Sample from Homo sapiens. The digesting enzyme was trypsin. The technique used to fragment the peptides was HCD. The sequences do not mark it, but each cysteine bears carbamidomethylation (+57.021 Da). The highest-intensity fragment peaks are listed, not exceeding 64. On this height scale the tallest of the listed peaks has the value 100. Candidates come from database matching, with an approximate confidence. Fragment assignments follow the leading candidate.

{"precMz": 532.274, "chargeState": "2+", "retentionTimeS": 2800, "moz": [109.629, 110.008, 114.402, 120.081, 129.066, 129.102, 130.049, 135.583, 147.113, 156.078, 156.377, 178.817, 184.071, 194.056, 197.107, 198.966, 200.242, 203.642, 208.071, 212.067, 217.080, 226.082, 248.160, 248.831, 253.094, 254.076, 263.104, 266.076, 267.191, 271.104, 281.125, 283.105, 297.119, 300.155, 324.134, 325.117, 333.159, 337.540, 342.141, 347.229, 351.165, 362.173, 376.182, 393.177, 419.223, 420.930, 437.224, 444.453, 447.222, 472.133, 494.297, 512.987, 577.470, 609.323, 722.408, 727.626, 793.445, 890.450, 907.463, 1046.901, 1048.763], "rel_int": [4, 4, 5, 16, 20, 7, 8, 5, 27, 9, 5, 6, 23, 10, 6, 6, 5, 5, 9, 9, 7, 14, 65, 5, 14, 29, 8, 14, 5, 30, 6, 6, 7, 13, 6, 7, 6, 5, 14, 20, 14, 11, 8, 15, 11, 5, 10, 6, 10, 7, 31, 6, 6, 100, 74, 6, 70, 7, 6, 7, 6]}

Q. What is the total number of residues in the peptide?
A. Residues: 9.

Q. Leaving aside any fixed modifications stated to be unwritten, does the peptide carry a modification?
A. Yes. On the peptide: acetylation on the N-terminus.

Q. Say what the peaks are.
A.
- 147.113: y1
- 248.160: y2
- 347.229: y3
- 494.297: y4
- 609.323: y5
- 722.408: y6
- 793.445: y7
- 271.104: b2
- 342.141: b3
- 129.102: y1-H2O
- 253.094: b2-H2O
- 254.076: b2-NH3
- 324.134: b3-H2O
- 325.117: b3-NH3
- 129.066: a1
- 263.104: DF internal
- 300.155: ALD internal
- 362.173: DFV internal
- 447.222: ALDF internal
- 120.081: imm(F)

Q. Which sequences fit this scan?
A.
  [+42.0106]-NNALDFVTK (almost certain, 99%)

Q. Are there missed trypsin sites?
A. Missed cleavages: none.

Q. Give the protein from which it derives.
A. Apolipoprotein B-100 (APOB, P04114), residues 3213 to 3221.

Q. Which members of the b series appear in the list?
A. b2 and b3.